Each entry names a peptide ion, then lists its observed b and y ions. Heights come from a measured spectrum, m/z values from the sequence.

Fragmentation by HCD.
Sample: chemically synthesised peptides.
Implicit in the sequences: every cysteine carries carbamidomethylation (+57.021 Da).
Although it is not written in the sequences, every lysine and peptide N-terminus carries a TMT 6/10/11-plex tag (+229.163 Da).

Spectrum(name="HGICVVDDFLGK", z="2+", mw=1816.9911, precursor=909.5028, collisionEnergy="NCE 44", peaks=[(367.229, 100, "b1+"), (376.276, 51, "y1+"), (424.251, 94, "b2+"), (433.297, 93, "y2+"), (537.335, 57, "b3+"), (546.381, 40, "y3+"), (563.282, 3, "b8++"), (693.450, 54, "y4+"), (697.365, 61, "b4+"), (796.434, 29, "b5+"), (808.477, 29, "y5+"), (895.502, 13, "b6+"), (923.504, 19, "y6+"), (1010.529, 18, "b7+"), (1022.572, 12, "y7+"), (1121.640, 4, "y8+"), (1125.556, 29, "b8+"), (1272.624, 7, "b9+"), (1281.671, 6, "y9+"), (1385.708, 3, "b10+"), (1451.777, 7, "y11+")])

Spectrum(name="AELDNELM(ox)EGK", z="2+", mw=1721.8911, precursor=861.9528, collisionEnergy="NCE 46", peaks=[(301.207, 60, "b1+"), (376.276, 18, "y1+"), (430.250, 100, "b2+"), (433.297, 39, "y2+"), (543.334, 22, "b3+"), (562.340, 17, "y3+"), (658.361, 86, "b4+"), (772.404, 38, "b5+"), (901.446, 36, "b6+"), (1014.531, 6, "b7+")])

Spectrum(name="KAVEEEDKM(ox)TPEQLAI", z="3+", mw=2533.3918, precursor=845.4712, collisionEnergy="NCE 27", peaks=[(132.102, 14, "y1+"), (203.139, 36, "y2+"), (316.223, 14, "y3+"), (379.270, 14, "b3++"), (443.792, 21, "b4++"), (444.282, 14, "y4+"), (508.313, 14, "b5++"), (572.834, 14, "b6++"), (630.348, 64, "b7++"), (670.377, 36, "y6+"), (771.425, 7, "y7+"), (808.977, 29, "b8++"), (882.494, 29, "b9++"), (933.018, 100, "b10++"), (1046.066, 36, "b12++"), (1110.095, 71, "b13++"), (1166.637, 36, "b14++"), (1202.156, 14, "b15++")])

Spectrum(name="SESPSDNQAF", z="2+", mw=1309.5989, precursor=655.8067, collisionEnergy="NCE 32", peaks=[(166.086, 20, "y1+"), (237.123, 8, "y2+"), (446.245, 18, "b2+"), (533.277, 100, "b3+"), (717.362, 57, "b5+"), (832.389, 99, "b6+"), (946.432, 46, "b7+"), (1074.490, 22, "b8+")])

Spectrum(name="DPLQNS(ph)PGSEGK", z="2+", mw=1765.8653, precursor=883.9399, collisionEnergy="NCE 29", peaks=[(345.197, 82, "b1+"), (376.276, 13, "y1+"), (433.297, 24, "y2+"), (442.250, 4, "b2+"), (555.334, 14, "b3+"), (562.340, 6, "y3+"), (649.372, 7, "y4+"), (683.393, 16, "b4+"), (706.393, 3, "y5+"), (711.845, 8, "y11++"), (797.435, 13, "b5+"), (803.446, 100, "y6+"), (1084.487, 3, "y8+"), (1422.683, 9, "y11+")])

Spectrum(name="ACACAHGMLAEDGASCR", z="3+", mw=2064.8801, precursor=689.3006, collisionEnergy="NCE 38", peaks=[(175.119, 10, "y1+"), (301.207, 4, "b1+"), (450.705, 44, "b6++"), (461.238, 5, "b2+"), (479.215, 100, "b7++"), (532.275, 8, "b3+"), (544.735, 25, "b8++"), (550.240, 42, "y5+"), (601.278, 20, "b9++"), (636.796, 4, "b10++"), (652.280, 5, "y12++"), (665.267, 11, "y6+"), (692.306, 34, "b4+"), (758.831, 5, "b12++"), (763.343, 47, "b5+"), (794.310, 16, "y7+"), (865.347, 34, "y8+"), (900.402, 2, "b6+"), (978.431, 18, "y9+"), (1109.471, 8, "y10+"), (1166.493, 28, "y11+")])

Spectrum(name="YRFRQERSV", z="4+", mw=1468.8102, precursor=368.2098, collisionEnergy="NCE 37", peaks=[(118.086, 12, "y1+"), (205.118, 12, "y2+"), (275.171, 100, "b2++"), (284.840, 18, "b4+++"), (327.526, 11, "b5+++"), (348.705, 15, "b3++"), (370.540, 24, "b6+++"), (387.714, 4, "y6++"), (393.234, 31, "b1+"), (422.574, 11, "b7+++"), (426.756, 16, "b4++"), (451.584, 9, "b8+++"), (461.249, 19, "y7++"), (490.262, 15, "y4+"), (555.306, 36, "b6++"), (618.321, 14, "y5+")])

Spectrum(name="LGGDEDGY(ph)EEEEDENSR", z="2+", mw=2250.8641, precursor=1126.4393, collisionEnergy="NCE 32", peaks=[(175.119, 16, "y1+"), (262.151, 11, "y2+"), (343.254, 40, "b1+"), (376.194, 19, "y3+"), (400.276, 15, "b2+"), (457.297, 8, "b3+"), (505.237, 71, "y4+"), (572.324, 70, "b4+"), (620.263, 25, "y5+"), (701.367, 16, "b5+"), (749.306, 14, "y6+"), (816.394, 100, "b6+"), (873.415, 4, "b7+"), (878.349, 17, "y7+"), (1007.391, 13, "y8+"), (1116.445, 11, "b8+"), (1136.434, 6, "y9+"), (1245.487, 10, "b9+"), (1374.530, 12, "b10+"), (1436.485, 54, "y11+"), (1503.573, 10, "b11+"), (1551.512, 6, "y12+"), (1632.615, 8, "b12+"), (1680.554, 11, "y13+"), (1747.642, 14, "b13+"), (1909.624, 9, "y16+")])

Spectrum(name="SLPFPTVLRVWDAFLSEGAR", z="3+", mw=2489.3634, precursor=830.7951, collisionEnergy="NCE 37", peaks=[(175.119, 43, "y1+"), (303.178, 52, "y3+"), (317.202, 80, "b1+"), (430.286, 81, "b2+"), (432.220, 6, "y4+"), (519.252, 9, "y5+"), (527.339, 5, "b3+"), (620.884, 17, "b9++"), (632.336, 8, "y6+"), (670.419, 4, "b10++"), (674.407, 52, "b4+"), (760.404, 2, "y13++"), (763.458, 3, "b11++"), (779.405, 11, "y7+"), (820.972, 73, "b12++"), (850.442, 100, "y8+"), (856.490, 19, "b13++"), (872.508, 14, "b6+"), (908.989, 14, "y16++"), (930.024, 19, "b14++"), (965.469, 16, "y9+"), (971.576, 7, "b7+"), (982.523, 3, "y17++"), (986.567, 6, "b15++"), (1030.083, 6, "b16++"), (1031.049, 47, "y18++"), (1084.660, 4, "b8+"), (1087.591, 10, "y19++"), (1094.604, 7, "b17++"), (1123.115, 6, "b18++"), (1151.548, 17, "y10+"), (1158.633, 6, "b19++"), (1250.616, 12, "y11+")])

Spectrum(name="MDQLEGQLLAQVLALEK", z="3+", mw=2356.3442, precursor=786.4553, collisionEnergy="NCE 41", peaks=[(361.211, 5, "b1+"), (376.276, 75, "y1+"), (476.238, 22, "b2+"), (505.318, 59, "y2+"), (604.296, 47, "b3+"), (618.402, 48, "y3+"), (689.440, 53, "y4+"), (717.380, 58, "b4+"), (802.524, 45, "y5+"), (846.423, 46, "b5+"), (901.592, 11, "y6+"), (903.444, 16, "b6+"), (1029.651, 4, "y7+"), (1031.503, 100, "b7+"), (1144.587, 37, "b8+"), (1257.671, 10, "b9+"), (1328.708, 7, "b10+"), (1456.767, 2, "b11+")])

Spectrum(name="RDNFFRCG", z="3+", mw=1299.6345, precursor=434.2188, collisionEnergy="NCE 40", peaks=[(193.639, 26, "b1++"), (236.070, 49, "y2+"), (251.153, 67, "b2++"), (308.174, 39, "b3++"), (381.708, 29, "b4++"), (386.271, 21, "b1+"), (392.171, 73, "y3+"), (455.243, 47, "b5++"), (539.240, 100, "y4+"), (615.341, 12, "b3+"), (686.308, 32, "y5+"), (800.351, 30, "y6+")])